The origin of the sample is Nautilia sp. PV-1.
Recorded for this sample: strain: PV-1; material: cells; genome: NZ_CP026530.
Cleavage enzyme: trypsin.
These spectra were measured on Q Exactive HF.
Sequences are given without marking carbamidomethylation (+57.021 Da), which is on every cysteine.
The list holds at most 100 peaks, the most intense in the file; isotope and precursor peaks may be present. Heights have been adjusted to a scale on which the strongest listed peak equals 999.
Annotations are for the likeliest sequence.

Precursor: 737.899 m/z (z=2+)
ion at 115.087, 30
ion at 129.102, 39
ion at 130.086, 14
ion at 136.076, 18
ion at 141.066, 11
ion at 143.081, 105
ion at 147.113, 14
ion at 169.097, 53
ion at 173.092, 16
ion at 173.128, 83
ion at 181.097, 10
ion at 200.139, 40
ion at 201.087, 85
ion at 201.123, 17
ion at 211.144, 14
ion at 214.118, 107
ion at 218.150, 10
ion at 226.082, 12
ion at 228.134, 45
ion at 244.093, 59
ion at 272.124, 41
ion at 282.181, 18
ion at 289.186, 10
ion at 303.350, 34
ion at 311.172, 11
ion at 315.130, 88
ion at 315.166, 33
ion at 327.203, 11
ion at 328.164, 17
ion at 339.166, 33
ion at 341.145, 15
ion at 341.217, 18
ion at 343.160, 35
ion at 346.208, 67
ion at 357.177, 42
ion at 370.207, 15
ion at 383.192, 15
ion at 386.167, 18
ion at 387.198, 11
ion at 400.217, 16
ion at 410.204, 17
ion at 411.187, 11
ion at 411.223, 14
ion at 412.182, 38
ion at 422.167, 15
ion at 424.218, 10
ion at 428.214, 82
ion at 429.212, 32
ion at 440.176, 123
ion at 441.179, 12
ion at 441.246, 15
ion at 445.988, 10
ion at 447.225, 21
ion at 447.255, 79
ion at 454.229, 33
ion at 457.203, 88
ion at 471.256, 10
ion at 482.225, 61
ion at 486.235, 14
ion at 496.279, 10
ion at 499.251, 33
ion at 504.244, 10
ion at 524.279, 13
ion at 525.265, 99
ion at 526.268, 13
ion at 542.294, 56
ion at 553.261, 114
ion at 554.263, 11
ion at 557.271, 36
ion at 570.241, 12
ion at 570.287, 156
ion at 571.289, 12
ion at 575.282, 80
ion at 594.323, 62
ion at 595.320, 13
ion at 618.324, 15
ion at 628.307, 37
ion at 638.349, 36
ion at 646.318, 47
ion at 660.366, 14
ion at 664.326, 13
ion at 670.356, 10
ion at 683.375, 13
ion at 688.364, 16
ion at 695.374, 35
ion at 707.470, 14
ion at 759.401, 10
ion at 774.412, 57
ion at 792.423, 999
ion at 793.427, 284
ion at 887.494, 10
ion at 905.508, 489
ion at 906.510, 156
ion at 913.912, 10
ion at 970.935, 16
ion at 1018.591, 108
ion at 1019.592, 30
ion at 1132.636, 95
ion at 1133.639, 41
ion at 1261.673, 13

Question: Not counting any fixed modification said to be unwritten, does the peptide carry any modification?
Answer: Negative.

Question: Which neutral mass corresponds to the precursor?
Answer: Result 1473.783 Da; calc: (m/z − 1.00728) × 2.

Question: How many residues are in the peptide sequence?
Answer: It has 15 residues.

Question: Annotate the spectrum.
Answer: 147.11 y(1) | 218.15 y(2) | 289.19 y(3) | 346.21 y(4) | 447.26 y(5) | 594.32 y(6) | 695.37 y(7) | 792.42 y(8) | 905.51 y(9) | 1018.59 y(10) | 1132.64 y(11) | 1261.67 y(12) | 143.08 b(2) | 214.12 b(3) | 343.16 b(4) | 457.20 b(5) | 570.29 b(6) | 683.38 b(7) | 129.10 y(1)-H2O | 130.09 y(1)-NH3 | 200.14 y(2)-H2O | 201.12 y(2)-NH3 | 774.41 y(8)-H2O | 887.49 y(9)-H2O | 440.18 b(5)-NH3 | 553.26 b(6)-NH3 | 115.09 a(2) | 315.17 a(4) | 542.29 a(6) | 173.09 int AE-CO | 201.09 int AE | 211.14 int IP | 226.08 int EN-H2O | 228.13 int NI | 244.09 int EN | 272.12 int AAE | 315.13 int AEN | 339.17 int ENI-H2O | 341.22 int NII | 357.18 int ENI | 386.17 int AAEN | 428.21 int AENI | 447.23 int PTFT | 504.24 int PTFTG | 575.28 int PTFTGA | 441.18 b(5)-NH3 iso1 | 554.26 b(6)-NH3 iso1 | 571.29 b(6) iso1 | 793.43 y(8) iso1 | 906.51 y(9) iso1 | 1019.59 y(10) iso1 | 1133.64 y(11) iso1

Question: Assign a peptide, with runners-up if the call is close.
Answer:
1. AAAENIIPTFTGAAK: 99%

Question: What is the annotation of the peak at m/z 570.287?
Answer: That's b(6) at m/z 570.287, in other words the first 6 residues (AAAENI), charge 1+.

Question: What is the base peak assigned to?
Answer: At m/z 792.423: y(8), corresponding to the last 8 residues (PTFTGAAK), charge 1+.

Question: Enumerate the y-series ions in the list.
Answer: y1, y2, y3, y4, y5, y6, y7, y8, y9, y10, y11 and y12.